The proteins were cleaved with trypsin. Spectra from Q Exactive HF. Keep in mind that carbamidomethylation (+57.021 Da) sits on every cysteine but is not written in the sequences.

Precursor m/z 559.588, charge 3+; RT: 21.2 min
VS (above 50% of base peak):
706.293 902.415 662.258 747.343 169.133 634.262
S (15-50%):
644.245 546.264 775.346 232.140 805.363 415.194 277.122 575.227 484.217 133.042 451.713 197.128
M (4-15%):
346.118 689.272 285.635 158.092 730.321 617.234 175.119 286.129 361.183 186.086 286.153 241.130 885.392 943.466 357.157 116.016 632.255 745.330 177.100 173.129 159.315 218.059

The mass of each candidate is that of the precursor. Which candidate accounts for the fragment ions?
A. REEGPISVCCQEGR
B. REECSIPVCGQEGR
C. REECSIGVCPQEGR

The peptide is REECSIPVCGQEGR (B). The b and y ion matches total 5 for A, 13 for B and 10 for C.

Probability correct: 0.99
Annotation: 133.042 immonium C(cam), 158.092 y1-NH3, 169.133 int. PV-CO, 175.119 y1, 186.086 int. GQ, 197.128 int. PV, 218.059 int. CG, 232.140 y2, 286.153 b2, 346.118 int. CGQ, 357.157 int. PVC, 361.183 y3, 415.194 b3, 451.713 y8(2+), 546.264 y5, 575.227 b4, 634.262 a5, 644.245 b5-H2O, 662.258 b5, 689.272 y6-NH3, 706.293 y6, 747.343 a6, 775.346 b6, 805.363 y7, 885.392 y8-NH3, 902.415 y8